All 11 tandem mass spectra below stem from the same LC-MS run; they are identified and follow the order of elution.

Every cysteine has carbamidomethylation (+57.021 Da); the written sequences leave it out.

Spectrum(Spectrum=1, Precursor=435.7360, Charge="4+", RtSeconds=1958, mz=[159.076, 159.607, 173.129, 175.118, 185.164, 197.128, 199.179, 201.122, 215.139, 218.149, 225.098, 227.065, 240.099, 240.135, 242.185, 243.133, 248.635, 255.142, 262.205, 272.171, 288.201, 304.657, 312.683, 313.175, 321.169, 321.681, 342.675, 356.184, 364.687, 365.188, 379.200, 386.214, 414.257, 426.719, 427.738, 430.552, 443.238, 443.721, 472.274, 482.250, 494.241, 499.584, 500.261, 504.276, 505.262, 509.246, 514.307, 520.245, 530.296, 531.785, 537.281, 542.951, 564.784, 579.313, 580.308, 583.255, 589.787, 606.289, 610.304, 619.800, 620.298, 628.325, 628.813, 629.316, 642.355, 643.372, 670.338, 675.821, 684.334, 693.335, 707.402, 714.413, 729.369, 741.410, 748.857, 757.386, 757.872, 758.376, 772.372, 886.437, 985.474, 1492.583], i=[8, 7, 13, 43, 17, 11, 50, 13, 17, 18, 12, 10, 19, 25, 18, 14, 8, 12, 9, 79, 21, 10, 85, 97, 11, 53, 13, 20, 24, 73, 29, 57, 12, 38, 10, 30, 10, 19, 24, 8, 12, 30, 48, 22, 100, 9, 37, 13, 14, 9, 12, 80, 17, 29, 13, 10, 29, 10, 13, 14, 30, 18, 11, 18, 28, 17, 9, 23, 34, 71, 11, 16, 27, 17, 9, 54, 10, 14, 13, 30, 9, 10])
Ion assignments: y1+ at 175.118 | y2+ at 272.171 | y3+ at 386.214 | y4+ at 514.307 | y6+ at 757.386 | y6++ at 379.200 | y7+ at 886.437 | y7++ at 443.721 | y8++ at 500.261 | y9++ at 564.784 | y10++ at 628.813 | y11++ at 693.335 | y12+++ at 505.262 | y13+++ at 542.951 | b6+ at 741.410 | y2-NH3+ at 255.142 | y5-NH3++ at 313.175 | y10-H2O++ at 619.800 | y10-NH3++ at 620.298 | y11-H2O++ at 684.334 | a2+ at 199.179 | int EI-CO at 215.139 | int LK at 242.185 | int EI at 243.133
Call: LLKEQEIEDQKNPR (prob. 0.99)
Elemental formula: C74H126N22O26
Monoisotopic mass: 1738.9214 Da
Explained intensity: 48%
Cleavages seen: 12 of 13
Order not shown by the fragments: D9-Q10

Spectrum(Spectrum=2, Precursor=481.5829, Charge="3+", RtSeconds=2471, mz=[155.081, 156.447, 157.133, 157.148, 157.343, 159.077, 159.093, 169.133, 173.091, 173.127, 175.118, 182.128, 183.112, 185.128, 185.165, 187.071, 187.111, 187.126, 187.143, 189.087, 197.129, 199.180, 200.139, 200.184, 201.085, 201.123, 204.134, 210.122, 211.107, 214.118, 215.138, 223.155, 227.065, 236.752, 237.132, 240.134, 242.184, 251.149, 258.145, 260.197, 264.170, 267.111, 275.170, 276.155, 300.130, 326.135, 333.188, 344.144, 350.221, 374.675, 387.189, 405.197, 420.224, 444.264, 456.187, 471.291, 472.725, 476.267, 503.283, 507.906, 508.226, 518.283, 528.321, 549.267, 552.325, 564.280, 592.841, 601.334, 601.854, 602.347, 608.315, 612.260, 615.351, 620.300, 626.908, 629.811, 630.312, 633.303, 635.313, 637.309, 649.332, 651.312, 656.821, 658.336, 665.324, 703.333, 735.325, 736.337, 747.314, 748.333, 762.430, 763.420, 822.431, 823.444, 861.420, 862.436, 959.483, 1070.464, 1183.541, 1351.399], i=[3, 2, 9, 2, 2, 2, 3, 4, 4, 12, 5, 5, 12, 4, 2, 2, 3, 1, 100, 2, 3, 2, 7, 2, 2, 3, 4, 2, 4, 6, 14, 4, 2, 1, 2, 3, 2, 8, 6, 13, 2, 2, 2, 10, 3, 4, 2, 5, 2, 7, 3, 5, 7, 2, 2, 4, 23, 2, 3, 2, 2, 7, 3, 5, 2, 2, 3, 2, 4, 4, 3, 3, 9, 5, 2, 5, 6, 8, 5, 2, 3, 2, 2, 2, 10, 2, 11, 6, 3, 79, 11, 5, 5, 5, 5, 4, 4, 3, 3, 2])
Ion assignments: y2+ at 260.197 | y5+ at 503.283 | y6+ at 602.347 | y8+ at 822.431 | y9+ at 959.483 | y12++ at 629.811 | y13++ at 665.324 | b2+ at 185.128 | b12+ at 1183.541 | y2-H2O+ at 242.184 | y11-NH3++ at 564.280 | y13-NH3++ at 656.821 | a2+ at 157.133 | y12++ isotope at 630.312
Call: LANNAHGYVGADLK (prob. 0.90)
Elemental formula: C63H99N19O20
Monoisotopic mass: 1441.7314 Da
Explained intensity: 12%
Cleavages seen: 7 of 13
Order not shown by the fragments: N3-A5, G7-Y8, G10-D12, L13-K14
Another precursor seems to contribute: TIDDLEEK, charge 2, m/z 481.73; its peaks: b2+ at 215.138 | y2+ at 276.155 | y3+ at 405.197 | y4+ at 518.283 | y5+ at 633.303 | y6+ at 748.333 | y7+ at 861.420

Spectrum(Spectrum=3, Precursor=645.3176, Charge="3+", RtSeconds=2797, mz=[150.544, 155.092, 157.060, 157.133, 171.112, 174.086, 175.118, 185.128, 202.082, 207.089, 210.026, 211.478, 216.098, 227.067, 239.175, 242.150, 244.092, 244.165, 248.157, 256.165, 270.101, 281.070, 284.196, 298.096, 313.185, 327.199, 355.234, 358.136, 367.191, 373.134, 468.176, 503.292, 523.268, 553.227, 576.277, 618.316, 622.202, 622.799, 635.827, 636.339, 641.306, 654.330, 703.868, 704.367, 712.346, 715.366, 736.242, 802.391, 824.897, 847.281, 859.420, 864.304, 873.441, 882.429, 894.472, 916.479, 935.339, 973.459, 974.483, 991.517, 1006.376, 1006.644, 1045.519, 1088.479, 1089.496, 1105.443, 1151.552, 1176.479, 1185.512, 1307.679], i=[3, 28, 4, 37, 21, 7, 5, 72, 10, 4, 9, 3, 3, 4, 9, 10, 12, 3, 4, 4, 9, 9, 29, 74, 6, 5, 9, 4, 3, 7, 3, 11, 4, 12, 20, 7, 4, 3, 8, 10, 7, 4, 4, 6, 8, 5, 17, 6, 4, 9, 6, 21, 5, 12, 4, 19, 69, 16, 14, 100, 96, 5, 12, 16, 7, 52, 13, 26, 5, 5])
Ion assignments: y5+ at 618.316 | y6+ at 715.366 | y7+ at 802.391 | y8+ at 873.441 | y9+ at 974.483 | y10+ at 1045.519 | y10++ at 523.268 | y12+ at 1307.679 | y12++ at 654.330 | y13++ at 703.868 | y16++ at 882.429 | b2+ at 171.112 | y13++ isotope at 704.367
Call: AVDNQVYVATASPARDEK (prob. 0.90)
Elemental formula: C82H132N24O30
Monoisotopic mass: 1932.9541 Da
Explained intensity: 10%
Cleavages seen: 9 of 17
Order not shown by the fragments: A1-V2, D3-Q5, Y7-V8, A14-K18
Another precursor seems to contribute: NSDGGFATYETK, charge 2, m/z 645.28; its peaks: b2+ at 202.082 | y2+ at 248.157 | y6+ at 712.346 | y7+ at 859.420 | y9+ at 973.459 | y10+ at 1088.479

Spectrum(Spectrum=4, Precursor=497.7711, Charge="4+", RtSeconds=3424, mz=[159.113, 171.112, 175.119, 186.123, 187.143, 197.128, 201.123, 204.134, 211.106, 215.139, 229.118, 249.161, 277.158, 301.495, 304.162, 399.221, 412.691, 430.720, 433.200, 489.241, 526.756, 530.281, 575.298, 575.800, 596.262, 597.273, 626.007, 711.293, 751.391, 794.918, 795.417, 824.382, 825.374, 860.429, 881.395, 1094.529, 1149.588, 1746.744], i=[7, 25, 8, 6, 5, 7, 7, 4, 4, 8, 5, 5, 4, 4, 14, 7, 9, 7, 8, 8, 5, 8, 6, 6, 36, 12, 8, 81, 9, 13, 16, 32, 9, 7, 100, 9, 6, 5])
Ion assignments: y1+ at 175.119 | y7+ at 860.429 | y7++ at 430.720 | y9+ at 1094.529 | y14++ at 794.918 | y14+++ at 530.281 | b2+ at 215.139 | b5++ at 249.161 | b2-H2O+ at 197.128 | a2+ at 187.143 | y14++ isotope at 795.417
Call: LTGKPGQVLPHPELCSVR (prob. 0.90)
Elemental formula: C87H146N26O25S
Monoisotopic mass: 1987.0673 Da
Explained intensity: 18%
Cleavages seen: 6 of 17
Order not shown by the fragments: L1-T2, G3-K4, G6-L9, P10-H11, P12-V17

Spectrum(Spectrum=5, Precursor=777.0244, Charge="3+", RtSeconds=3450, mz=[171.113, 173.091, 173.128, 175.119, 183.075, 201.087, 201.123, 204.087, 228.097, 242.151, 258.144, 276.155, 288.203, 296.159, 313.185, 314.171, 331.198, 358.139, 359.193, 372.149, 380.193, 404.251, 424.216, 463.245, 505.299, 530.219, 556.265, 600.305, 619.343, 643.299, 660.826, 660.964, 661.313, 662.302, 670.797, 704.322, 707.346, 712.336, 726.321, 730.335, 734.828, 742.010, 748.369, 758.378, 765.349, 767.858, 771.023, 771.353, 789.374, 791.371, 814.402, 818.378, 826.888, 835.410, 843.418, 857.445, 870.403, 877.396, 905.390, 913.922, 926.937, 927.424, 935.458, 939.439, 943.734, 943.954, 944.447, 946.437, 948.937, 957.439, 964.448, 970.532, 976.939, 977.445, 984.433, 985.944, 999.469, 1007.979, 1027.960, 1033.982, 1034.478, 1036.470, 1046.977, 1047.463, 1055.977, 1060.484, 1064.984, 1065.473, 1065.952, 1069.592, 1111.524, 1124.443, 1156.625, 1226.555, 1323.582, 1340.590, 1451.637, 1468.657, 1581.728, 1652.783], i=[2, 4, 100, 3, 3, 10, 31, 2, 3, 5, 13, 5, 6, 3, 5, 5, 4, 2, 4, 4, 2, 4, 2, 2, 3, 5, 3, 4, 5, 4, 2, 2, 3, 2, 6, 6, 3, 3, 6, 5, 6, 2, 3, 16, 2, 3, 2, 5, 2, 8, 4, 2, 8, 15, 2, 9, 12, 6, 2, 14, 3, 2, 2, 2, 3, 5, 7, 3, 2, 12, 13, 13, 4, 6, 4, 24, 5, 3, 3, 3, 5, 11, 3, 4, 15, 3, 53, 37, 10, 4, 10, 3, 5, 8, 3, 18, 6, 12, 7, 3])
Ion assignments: y2+ at 276.155 | y3+ at 404.251 | y4+ at 505.299 | y5+ at 619.343 | y6+ at 748.369 | y7+ at 835.410 | y8+ at 964.448 | y9+ at 1111.524 | y9++ at 556.265 | y10+ at 1226.555 | y11+ at 1340.590 | y11++ at 670.797 | y12+ at 1468.657 | y12++ at 734.828 | y13++ at 791.371 | y14+ at 1652.783 | y14++ at 826.888 | y15++ at 870.403 | y16++ at 913.922 | y17++ at 957.439 | y18++ at 985.944 | y19++ at 1036.470 | y20++ at 1064.984 | b2+ at 201.123 | b3+ at 258.144 | b4+ at 359.193 | b16+ at 1581.728 | y7-NH3+ at 818.378 | y8-H2O+ at 946.437 | y11-NH3+ at 1323.582 | y12-NH3+ at 1451.637 | y12-NH3++ at 726.321 | y17-NH3++ at 948.937 | y18-H2O++ at 976.939 | y18-NH3++ at 977.445 | y19-NH3++ at 1027.960 | y20-H2O++ at 1055.977 | b9-H2O+ at 730.335 | b10-H2O+ at 843.418 | a2+ at 173.128 | a4+ at 331.198 | precursor-H2O+++ at 771.023 | precursor-NH3+++ at 771.353 | int LG at 171.113 | int LQ at 242.151 | int ALQ at 313.185
Call: SLGTGSSSALQNDFESENTKEK (prob. 0.99)
Elemental formula: C95H153N27O41
Monoisotopic mass: 2328.0717 Da
Explained intensity: 65%
Cleavages seen: 19 of 21
Order not shown by the fragments: S1-L2, E21-K22

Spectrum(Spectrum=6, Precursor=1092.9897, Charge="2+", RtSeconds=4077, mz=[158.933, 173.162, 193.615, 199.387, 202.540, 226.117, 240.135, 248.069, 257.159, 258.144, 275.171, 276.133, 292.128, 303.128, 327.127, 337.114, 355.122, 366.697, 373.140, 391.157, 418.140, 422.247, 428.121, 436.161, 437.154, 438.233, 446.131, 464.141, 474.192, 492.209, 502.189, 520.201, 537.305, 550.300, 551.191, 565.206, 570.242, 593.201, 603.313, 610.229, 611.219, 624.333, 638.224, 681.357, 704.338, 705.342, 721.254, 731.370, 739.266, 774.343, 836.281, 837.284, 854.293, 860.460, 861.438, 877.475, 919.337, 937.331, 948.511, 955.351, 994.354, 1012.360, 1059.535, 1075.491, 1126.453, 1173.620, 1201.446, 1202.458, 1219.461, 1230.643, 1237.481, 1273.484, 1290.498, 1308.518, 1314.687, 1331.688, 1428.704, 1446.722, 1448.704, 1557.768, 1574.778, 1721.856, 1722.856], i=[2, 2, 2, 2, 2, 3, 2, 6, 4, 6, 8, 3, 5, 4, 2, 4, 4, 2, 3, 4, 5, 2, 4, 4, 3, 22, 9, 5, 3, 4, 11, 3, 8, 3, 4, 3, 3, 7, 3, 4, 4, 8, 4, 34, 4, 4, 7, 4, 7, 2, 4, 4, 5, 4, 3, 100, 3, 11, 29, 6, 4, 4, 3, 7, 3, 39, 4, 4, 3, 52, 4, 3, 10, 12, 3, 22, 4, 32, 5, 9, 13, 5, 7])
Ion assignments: y2+ at 275.171 | y3+ at 438.233 | y4+ at 537.305 | y5+ at 624.333 | y6+ at 681.357 | y8+ at 877.475 | y9+ at 948.511 | y11+ at 1173.620 | y12+ at 1230.643 | y13+ at 1331.688 | y14+ at 1446.722 | y15+ at 1574.778 | y16+ at 1721.856 | y16++ at 861.438 | b4+ at 464.141 | b5+ at 611.219 | b6+ at 739.266 | b7+ at 854.293 | b8+ at 955.351 | b9+ at 1012.360 | b11+ at 1237.481 | b12+ at 1308.518 | y2-H2O+ at 257.159 | y2-NH3+ at 258.144 | y8-NH3+ at 860.460 | y10-NH3+ at 1059.535 | y13-NH3+ at 1314.687 | y14-H2O+ at 1428.704 | y15-NH3+ at 1557.768 | b4-H2O+ at 446.131 | b5-H2O+ at 593.201 | b6-H2O+ at 721.254 | b7-H2O+ at 836.281 | b7-NH3+ at 837.284 | b8-H2O+ at 937.331 | b9-H2O+ at 994.354 | b11-H2O+ at 1219.461 | b12-H2O+ at 1290.498 | int PQ at 226.117 | int SC at 248.069 | int FQ at 276.133 | int YQ at 292.128 | int FQD at 391.157 | int CFQ at 436.161 | int FQDT at 492.209 | int PQAPVG at 550.300 | int CFQD at 551.191 | int PVGSVY at 603.313 | y16+ isotope at 1722.856
Call: ESSCFQDTGPQAPVGSVYQK (prob. 0.99)
Elemental formula: C93H141N25O34S
Monoisotopic mass: 2183.9793 Da
Explained intensity: 82%
Cleavages seen: 13 of 19
Order not shown by the fragments: E1-C4, P10-Q11, P13-V14, Q19-K20

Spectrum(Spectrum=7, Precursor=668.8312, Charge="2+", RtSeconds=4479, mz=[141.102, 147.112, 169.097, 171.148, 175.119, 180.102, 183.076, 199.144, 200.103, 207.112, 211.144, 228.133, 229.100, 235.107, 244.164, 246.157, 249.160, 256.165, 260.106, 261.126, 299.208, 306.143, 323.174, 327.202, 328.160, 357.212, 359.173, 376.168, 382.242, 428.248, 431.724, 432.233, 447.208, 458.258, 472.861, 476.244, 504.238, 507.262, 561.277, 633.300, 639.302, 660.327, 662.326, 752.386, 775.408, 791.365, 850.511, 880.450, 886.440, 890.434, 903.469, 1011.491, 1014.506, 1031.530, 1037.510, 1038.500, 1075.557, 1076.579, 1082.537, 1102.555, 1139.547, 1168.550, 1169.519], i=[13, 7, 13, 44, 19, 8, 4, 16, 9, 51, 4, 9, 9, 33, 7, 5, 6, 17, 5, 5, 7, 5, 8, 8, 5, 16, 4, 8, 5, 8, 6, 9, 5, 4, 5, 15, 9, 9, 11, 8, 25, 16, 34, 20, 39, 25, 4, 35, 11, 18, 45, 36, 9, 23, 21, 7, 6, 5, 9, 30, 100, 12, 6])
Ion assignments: y1+ at 175.119 | y2+ at 246.157 | y3+ at 432.233 | y4+ at 561.277 | y5+ at 662.326 | y6+ at 775.408 | y7+ at 903.469 | y8+ at 1031.530 | y9+ at 1102.555 | b2+ at 235.107 | b3+ at 306.143 | y7-NH3+ at 886.440 | y8-NH3+ at 1014.506 | y8-H2O++ at 507.262 | a2+ at 207.112 | precursor-NH3++ at 660.327 | int AQQ at 328.160
Call: AYAQQLTEWAR (prob. 0.99)
Elemental formula: C60H89N17O18
Monoisotopic mass: 1335.6571 Da
Explained intensity: 37%
Cleavages seen: 9 of 10
Order not shown by the fragments: A1-Y2
Another precursor seems to contribute: VVGAMQLYSVDR, charge 2, m/z 669.35; its peaks: b2+ at 199.144 | b3+ at 256.165 | b4+ at 327.202 | y4+ at 476.244 | y7+ at 880.450 | y8+ at 1011.491 | y10+ at 1139.547

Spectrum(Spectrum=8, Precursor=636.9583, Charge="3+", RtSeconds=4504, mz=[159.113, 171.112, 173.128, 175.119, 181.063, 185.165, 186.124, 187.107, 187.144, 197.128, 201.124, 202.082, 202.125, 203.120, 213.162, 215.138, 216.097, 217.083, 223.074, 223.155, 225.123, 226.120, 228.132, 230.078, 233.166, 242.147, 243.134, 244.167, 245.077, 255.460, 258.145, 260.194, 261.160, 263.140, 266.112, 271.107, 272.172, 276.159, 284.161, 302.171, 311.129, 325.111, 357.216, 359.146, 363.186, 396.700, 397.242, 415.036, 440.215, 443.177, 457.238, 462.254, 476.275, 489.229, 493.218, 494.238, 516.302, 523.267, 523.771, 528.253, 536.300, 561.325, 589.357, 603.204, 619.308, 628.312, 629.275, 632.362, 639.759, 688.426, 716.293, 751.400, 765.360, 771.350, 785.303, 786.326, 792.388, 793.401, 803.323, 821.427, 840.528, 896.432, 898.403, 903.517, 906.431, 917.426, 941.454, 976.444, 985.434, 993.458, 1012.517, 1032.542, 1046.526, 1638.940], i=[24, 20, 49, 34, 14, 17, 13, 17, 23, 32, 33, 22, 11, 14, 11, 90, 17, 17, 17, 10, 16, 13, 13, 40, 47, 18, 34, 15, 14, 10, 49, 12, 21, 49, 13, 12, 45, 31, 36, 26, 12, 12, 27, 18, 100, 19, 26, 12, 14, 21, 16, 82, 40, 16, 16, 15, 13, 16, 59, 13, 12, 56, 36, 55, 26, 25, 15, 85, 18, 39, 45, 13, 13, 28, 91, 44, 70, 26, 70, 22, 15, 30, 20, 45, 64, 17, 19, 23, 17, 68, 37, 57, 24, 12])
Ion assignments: y2+ at 276.159 | y3+ at 363.186 | y4+ at 462.254 | y5+ at 561.325 | y6+ at 632.362 | y7+ at 792.388 | y7++ at 396.700 | y8+ at 906.431 | y9+ at 993.458 | b5+ at 603.204 | b6+ at 716.293 | b7+ at 803.323 | y2-H2O+ at 258.145 | y9-NH3+ at 976.444 | b7-H2O+ at 785.303 | b8-H2O+ at 898.403 | b9-H2O+ at 985.434 | int PTDE at 443.177
Call: CPTDELSLSNCAVVSEK (prob. 0.99)
Elemental formula: C77H129N21O31S2
Monoisotopic mass: 1907.8605 Da
Explained intensity: 35%
Cleavages seen: 11 of 16
Order not shown by the fragments: C1-E5, E16-K17

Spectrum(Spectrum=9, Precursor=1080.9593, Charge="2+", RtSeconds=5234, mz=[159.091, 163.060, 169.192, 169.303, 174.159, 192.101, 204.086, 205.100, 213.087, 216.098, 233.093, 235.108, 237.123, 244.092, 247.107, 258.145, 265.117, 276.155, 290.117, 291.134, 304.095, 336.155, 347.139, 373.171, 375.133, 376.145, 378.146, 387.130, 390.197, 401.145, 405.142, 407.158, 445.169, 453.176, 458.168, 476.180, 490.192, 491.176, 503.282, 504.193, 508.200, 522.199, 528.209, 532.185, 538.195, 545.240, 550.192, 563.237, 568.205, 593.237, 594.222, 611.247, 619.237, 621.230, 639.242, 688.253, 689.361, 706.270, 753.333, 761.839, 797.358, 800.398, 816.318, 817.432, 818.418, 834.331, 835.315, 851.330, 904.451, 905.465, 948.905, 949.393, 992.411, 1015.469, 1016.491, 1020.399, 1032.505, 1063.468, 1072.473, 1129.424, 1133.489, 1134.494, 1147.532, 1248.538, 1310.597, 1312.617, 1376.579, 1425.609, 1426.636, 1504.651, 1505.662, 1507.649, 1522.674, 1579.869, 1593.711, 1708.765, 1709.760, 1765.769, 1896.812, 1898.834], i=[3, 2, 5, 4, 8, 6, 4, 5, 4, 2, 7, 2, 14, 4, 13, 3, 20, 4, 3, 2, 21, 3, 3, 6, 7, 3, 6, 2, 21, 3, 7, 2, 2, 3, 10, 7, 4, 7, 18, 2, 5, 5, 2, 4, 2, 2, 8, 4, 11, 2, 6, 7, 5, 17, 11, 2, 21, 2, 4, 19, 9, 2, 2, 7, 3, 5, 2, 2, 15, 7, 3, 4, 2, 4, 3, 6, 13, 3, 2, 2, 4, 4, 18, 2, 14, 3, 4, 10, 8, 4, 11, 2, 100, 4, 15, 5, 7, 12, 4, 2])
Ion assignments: y2+ at 276.155 | y3+ at 390.197 | y4+ at 503.282 | y5+ at 689.361 | y7+ at 904.451 | y8+ at 1032.505 | y9+ at 1147.532 | y10+ at 1310.597 | y11+ at 1425.609 | y12+ at 1522.674 | y12++ at 761.839 | y13+ at 1593.711 | y13++ at 797.358 | y15+ at 1765.769 | y16+ at 1896.812 | y16++ at 948.905 | b2+ at 265.117 | b4+ at 453.176 | b5+ at 568.205 | b6+ at 639.242 | b8+ at 851.330 | b10+ at 1129.424 | y2-H2O+ at 258.145 | y3-NH3+ at 373.171 | y6-NH3+ at 800.398 | y8-NH3+ at 1015.469 | y12-H2O+ at 1504.651 | y12-NH3+ at 1505.662 | y12-NH3++ at 753.333 | b2-H2O+ at 247.107 | b3-H2O+ at 378.146 | b5-H2O+ at 550.192 | b6-H2O+ at 621.230 | a2+ at 237.123 | a6+ at 611.247 | int TM-CO at 205.100 | int PD at 213.087 | int QS at 216.098 | int TM at 233.093 | int DQ at 244.092 | int TMG at 290.117 | int MGD at 304.095 | int MGDA at 375.133 | int TMGD at 405.142 | int YDQ at 407.158 | int PDYD at 491.176 | int PDYDQ at 619.237 | int PDYDQS at 706.270 | W immonium at 159.091
Call: YTMGDAPDYDQSQWLNEK (prob. 0.99)
Elemental formula: C94H133N23O34S
Monoisotopic mass: 2159.9106 Da
Explained intensity: 73%
Cleavages seen: 14 of 17
Order not shown by the fragments: Y1-T2, S12-Q13, E17-K18

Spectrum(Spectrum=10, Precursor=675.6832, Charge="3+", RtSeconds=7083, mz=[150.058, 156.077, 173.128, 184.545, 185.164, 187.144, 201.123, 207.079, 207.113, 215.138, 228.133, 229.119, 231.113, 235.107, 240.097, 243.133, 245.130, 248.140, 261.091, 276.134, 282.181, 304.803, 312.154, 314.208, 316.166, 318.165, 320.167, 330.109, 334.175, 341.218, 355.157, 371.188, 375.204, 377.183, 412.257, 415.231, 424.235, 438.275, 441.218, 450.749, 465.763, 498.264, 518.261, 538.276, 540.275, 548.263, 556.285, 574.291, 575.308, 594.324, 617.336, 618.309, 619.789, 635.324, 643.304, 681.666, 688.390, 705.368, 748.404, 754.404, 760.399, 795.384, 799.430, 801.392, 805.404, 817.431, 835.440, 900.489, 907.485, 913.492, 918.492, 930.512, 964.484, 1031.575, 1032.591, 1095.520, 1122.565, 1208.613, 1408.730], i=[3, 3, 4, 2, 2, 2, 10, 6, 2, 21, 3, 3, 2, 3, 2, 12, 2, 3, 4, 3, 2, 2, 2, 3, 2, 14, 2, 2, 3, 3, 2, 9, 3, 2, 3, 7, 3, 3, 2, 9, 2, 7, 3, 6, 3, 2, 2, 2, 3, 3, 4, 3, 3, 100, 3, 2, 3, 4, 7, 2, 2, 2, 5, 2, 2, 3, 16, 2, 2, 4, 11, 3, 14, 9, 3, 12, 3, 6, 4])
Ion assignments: y1+ at 156.077 | y3+ at 441.218 | y4+ at 538.276 | y5+ at 635.324 | y5++ at 318.165 | y6+ at 748.404 | y7+ at 835.440 | y8+ at 964.484 | y9+ at 1095.520 | y9++ at 548.263 | y10+ at 1208.613 | y12+ at 1408.730 | y13++ at 754.404 | b2+ at 243.133 | b3+ at 371.188 | b4+ at 518.261 | b5+ at 617.336 | b7+ at 817.431 | b8+ at 930.512 | y5-NH3+ at 618.309 | b7-H2O+ at 799.430 | b8-NH3+ at 913.492 | a2+ at 215.138 | int SI-CO at 173.128 | int SI at 201.123 | int LM at 245.130 | int QF-CO at 248.140 | int ME at 261.091 | int QF at 276.134 | int SIL at 314.208 | int FVS-H2O at 316.166 | int FVS at 334.175 | int QFV at 375.204
Call: LEQFVSILMESIPPREH (prob. 0.99)
Elemental formula: C91H145N23O27S
Monoisotopic mass: 2024.0401 Da
Explained intensity: 67%
Cleavages seen: 13 of 16
Order not shown by the fragments: L1-E2, S6-I7, R15-E16

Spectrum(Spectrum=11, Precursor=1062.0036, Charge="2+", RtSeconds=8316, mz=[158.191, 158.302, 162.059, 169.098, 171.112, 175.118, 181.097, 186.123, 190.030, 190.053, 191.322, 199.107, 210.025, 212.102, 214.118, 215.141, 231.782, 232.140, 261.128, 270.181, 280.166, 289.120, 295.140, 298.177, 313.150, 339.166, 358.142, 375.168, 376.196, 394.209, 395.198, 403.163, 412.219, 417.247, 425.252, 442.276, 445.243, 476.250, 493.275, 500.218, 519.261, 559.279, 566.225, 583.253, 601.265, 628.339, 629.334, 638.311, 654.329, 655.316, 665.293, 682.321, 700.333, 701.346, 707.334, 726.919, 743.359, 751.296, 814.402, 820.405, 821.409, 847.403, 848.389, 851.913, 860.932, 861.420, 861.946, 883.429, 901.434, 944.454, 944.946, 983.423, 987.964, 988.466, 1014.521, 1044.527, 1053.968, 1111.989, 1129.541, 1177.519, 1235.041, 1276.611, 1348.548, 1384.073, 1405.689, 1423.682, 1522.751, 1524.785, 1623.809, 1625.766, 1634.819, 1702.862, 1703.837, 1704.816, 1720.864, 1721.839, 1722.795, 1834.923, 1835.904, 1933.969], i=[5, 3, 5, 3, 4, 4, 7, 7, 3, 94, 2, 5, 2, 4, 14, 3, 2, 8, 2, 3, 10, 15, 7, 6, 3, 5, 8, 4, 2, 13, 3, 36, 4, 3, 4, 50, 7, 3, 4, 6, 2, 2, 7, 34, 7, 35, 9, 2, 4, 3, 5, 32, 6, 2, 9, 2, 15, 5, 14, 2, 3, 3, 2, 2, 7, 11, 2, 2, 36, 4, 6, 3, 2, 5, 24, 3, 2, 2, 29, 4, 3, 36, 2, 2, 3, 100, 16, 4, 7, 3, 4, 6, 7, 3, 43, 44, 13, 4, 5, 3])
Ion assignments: y1+ at 175.118 | y2+ at 232.140 | y4+ at 442.276 | y6+ at 628.339 | y7+ at 743.359 | y8+ at 814.402 | y9+ at 901.434 | y10+ at 1014.521 | y11+ at 1129.541 | y12+ at 1276.611 | y13+ at 1423.682 | y14+ at 1522.751 | y15+ at 1623.809 | y16+ at 1720.864 | y16++ at 860.932 | y18+ at 1933.969 | b1+ at 190.053 | b2+ at 289.120 | b3+ at 403.163 | b4+ at 500.218 | b5+ at 601.265 | b6+ at 700.333 | b7+ at 847.403 | y4-NH3+ at 425.252 | y9-H2O+ at 883.429 | y13-H2O+ at 1405.689 | y16-H2O+ at 1702.862 | y16-NH3+ at 1703.837 | y16-H2O++ at 851.913 | b3-CH4SO+ at 339.166 | b5-H2O+ at 583.253 | b6-H2O+ at 682.321 | a1+ at 162.059 | a2+ at 261.128 | a3+ at 375.168 | int LG at 171.112 | int PT-H2O at 181.097 | int VN-CO at 186.123 | int PT at 199.107 | int NP at 212.102 | int VN at 214.118 | int PTV-H2O at 280.166 | int NPT-H2O at 295.140 | int PTV at 298.177 | int NPT at 313.150 | int VFF at 394.209 | int VNPT at 412.219 | int PTVF at 445.243 | int PTVFFD at 707.334
Call: [+42.0106]-M[+15.9949]VNPTVFFDISADGEPLGR (prob. 0.99)
Elemental formula: C94H143N23O31S
Monoisotopic mass: 2122.0041 Da
Explained intensity: 77%
Cleavages seen: 16 of 18
Order not shown by the fragments: G14-E15, P16-L17

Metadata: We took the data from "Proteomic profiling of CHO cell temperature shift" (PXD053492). The sample is from Cricetulus griseus. Conditions of this sample: strain: CHO-K1 (monoclonal antibody producing); material: cells; medium: SFM-II; treatment: temperature shift to 31 °C. Protease for the digest: trypsin. Instrument and fragmentation method: Orbitrap Eclipse, HCD.